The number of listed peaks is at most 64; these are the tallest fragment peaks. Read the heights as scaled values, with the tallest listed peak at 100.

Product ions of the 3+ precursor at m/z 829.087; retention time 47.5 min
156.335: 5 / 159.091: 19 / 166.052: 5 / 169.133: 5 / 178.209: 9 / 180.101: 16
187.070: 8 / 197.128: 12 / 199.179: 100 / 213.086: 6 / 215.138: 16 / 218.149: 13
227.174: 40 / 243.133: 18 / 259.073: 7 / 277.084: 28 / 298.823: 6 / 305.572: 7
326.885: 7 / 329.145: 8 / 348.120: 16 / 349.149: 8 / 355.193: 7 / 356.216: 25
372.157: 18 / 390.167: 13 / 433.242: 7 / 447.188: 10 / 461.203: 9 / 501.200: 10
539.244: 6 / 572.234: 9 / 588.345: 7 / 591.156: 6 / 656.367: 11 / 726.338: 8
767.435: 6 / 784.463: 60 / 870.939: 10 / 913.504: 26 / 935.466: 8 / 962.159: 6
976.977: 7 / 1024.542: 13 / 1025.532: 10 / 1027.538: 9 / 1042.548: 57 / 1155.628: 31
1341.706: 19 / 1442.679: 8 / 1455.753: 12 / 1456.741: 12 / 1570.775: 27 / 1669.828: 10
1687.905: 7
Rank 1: IIELM[Oxidation]EAVDNWIEEPVRDVAK, 99%
Mods: oxidation on M5 | Chemical formula: C110H177N27O36S | Matched intensity: 75% | Bond coverage: 13 of 20 | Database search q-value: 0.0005 | Protein match: Elongation factor Tu (tuf, A5FIJ9)
Marked peaks:
  218.149 y2
  588.345 y5
  784.463 y7
  913.504 y8
  1042.548 y9
  1155.628 y10
  1341.706 y11
  1455.753 y12
  1570.775 y13
  870.939 y15++
  935.466 y16++
  227.174 b2
  356.216 b3
  767.435 y7-NH3
  1024.542 y9-H2O
  199.179 a2
  169.133 int PV-CO
  197.128 int PV
  215.138 int IE-CO
  243.133 int IE
  259.073 int M[Oxidation]E-H2O
  277.084 int M[Oxidation]E
  329.145 int VDN
  348.120 int M[Oxidation]EA
  372.157 int ELM[Oxidation]-H2O
  390.167 int ELM[Oxidation]
  447.188 int M[Oxidation]EAV
  461.203 int LM[Oxidation]EA
  159.091 immonium W

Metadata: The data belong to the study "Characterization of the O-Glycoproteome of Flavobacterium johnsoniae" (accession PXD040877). organism=Flavobacterium johnsoniae UW101. Sample conditions: strain: UW101; material: soluble fraction; extract: SDS-PAGE gel bands, trypsin digest. The digestion used trypsin. Data acquired on Orbitrap Fusion Lumos.